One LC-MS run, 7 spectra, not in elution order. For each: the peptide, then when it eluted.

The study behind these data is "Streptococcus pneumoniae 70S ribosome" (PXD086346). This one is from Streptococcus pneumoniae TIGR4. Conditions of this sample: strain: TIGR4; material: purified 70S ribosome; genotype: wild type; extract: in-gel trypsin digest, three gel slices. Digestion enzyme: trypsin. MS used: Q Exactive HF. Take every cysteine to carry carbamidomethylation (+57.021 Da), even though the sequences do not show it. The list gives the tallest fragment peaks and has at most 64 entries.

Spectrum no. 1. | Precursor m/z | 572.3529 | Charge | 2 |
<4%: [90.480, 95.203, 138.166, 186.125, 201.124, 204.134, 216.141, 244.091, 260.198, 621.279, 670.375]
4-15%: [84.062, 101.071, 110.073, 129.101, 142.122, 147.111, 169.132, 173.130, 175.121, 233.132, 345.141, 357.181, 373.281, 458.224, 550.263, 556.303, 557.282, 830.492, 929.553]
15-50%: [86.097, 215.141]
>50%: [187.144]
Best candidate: TIVTDQLLLK
Reliability: near certain
What each peak is: 147.11 y1, 260.20 y2, 373.28 y3, 830.49 y7, 929.55 y8, 215.14 b2, 129.10 y1-H2O, 187.14 a2, 173.13 int(VT-CO), 201.12 int(VT), 244.09 int(DQ), 345.14 int(TDQ), 458.22 int(TDQL), 86.10 Imm-L/I, 101.07 Imm-Q
Recorded at 65.6 min

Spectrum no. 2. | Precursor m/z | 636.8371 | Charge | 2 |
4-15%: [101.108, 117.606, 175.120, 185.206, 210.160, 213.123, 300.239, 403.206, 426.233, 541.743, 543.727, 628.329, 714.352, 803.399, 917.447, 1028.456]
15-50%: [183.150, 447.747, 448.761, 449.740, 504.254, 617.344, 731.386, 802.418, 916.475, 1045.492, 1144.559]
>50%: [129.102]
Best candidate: KVENANLTGGNR
Reliability: near certain
What each peak is: 175.12 y1, 403.21 y4, 504.25 y5, 617.34 y6, 731.39 y7, 802.42 y8, 916.48 y9, 1045.49 y10, 1144.56 y11, 714.35 y7-NH3, 1028.46 y10-NH3, 210.16 b2-H2O, 101.11 a1, 628.33 prec-NH3 2+
Recorded at 14.4 min

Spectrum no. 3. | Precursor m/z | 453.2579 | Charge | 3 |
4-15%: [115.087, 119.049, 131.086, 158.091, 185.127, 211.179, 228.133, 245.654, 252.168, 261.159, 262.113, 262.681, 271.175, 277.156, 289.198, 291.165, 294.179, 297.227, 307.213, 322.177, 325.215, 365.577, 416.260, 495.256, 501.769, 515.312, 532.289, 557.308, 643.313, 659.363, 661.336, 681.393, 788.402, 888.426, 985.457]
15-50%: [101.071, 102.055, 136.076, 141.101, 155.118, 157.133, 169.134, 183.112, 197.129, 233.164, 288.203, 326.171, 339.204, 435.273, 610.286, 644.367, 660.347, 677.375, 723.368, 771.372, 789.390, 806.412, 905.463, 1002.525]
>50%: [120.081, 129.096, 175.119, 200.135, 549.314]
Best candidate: NIKPVEQNFLR
Reliability: near certain
What each peak is: 175.12 y1, 288.20 y2, 435.27 y3, 549.31 y4, 677.38 y5, 806.41 y6, 1002.53 y8, 501.77 y8 2+, 228.13 b2, 681.39 b6, 158.09 y1-NH3, 271.18 y2-NH3, 532.29 y4-NH3, 660.35 y5-NH3, 788.40 y6-H2O, 789.39 y6-NH3, 557.31 y9-NH3 2+, 339.20 b3-NH3, 200.14 a2, 169.13 int(PV-CO), 197.13 int(PV), 233.16 int(FL-CO), 261.16 int(FL), 326.17 int(PVE), 101.07 Imm-Q, 102.06 Imm-E, 120.08 Imm-F
Recorded at 54.6 min

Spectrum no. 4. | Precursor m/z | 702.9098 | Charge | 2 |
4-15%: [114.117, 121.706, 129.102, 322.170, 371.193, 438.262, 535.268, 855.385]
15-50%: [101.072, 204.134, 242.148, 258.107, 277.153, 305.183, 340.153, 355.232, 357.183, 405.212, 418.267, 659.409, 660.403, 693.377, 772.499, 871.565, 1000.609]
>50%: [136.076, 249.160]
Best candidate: YLQEVLGALLTGK
Reliability: near certain
What each peak is: 204.13 y2, 305.18 y3, 418.27 y4, 659.41 y7, 772.50 y8, 871.57 y9, 1000.61 y10, 277.15 b2, 405.21 b3, 129.10 y1-H2O, 249.16 a2, 242.15 int(LQ), 258.11 int(QE), 355.23 int(LGAL), 371.19 int(LQE), 101.07 Imm-Q, 136.08 Imm-Y
Recorded at 89.8 min

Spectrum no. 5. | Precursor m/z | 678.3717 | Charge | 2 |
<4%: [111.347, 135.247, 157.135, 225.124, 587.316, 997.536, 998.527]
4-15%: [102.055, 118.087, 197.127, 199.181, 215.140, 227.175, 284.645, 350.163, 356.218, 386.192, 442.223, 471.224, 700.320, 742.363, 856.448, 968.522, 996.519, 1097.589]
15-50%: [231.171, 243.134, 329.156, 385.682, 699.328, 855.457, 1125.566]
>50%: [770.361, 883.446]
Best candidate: RGDAAPMAIIELV
Reliability: near certain
What each peak is: 118.09 y1, 231.17 y2, 329.16 b3, 471.22 b5, 284.65 b6 2+, 699.33 b7, 350.16 b7 2+, 770.36 b8, 385.68 b8 2+, 883.45 b9, 442.22 b9 2+, 996.52 b10, 1125.57 b11, 742.36 a8, 199.18 int(II-CO), 215.14 int(IE-CO), 225.12 int(IE-H2O), 227.18 int(II), 243.13 int(IE), 356.22 int(IIE), 102.06 Imm-E
Recorded at 85.6 min

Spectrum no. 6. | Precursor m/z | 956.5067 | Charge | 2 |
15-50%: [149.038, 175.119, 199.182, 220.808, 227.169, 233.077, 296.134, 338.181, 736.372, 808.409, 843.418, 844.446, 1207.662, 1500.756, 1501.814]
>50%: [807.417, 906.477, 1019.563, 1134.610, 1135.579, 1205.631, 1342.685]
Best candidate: LIGQGTHADLVANNAVYR
Reliability: near certain
What each peak is: 175.12 y1, 338.18 y2, 736.37 y6, 807.42 y7, 906.48 y8, 1019.56 y9, 1205.63 y11, 1342.69 y12, 1500.76 y14, 843.42 y16 2+, 199.18 a2, 296.13 int(GTH)
Recorded at 55.1 min

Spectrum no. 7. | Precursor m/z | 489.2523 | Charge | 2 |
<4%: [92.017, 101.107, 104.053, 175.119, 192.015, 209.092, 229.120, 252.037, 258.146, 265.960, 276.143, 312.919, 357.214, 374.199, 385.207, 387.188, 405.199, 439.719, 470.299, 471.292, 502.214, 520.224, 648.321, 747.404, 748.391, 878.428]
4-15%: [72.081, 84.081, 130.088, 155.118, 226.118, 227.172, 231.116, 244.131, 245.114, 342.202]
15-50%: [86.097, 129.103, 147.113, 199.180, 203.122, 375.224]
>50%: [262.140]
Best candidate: VMVKDEEK
Reliability: near certain
What each peak is: 147.11 y1, 405.20 y3, 520.22 y4, 648.32 y5, 374.20 y6 2+, 878.43 y7, 439.72 y7 2+, 231.12 b2, 129.10 y1-H2O, 130.09 y1-NH3, 258.15 y2-H2O, 387.19 y3-H2O, 502.21 y4-H2O, 203.12 a2, 72.08 Imm-V, 84.08 Imm-K-NH3, 101.11 Imm-K, 104.05 Imm-M
Recorded at 13.3 min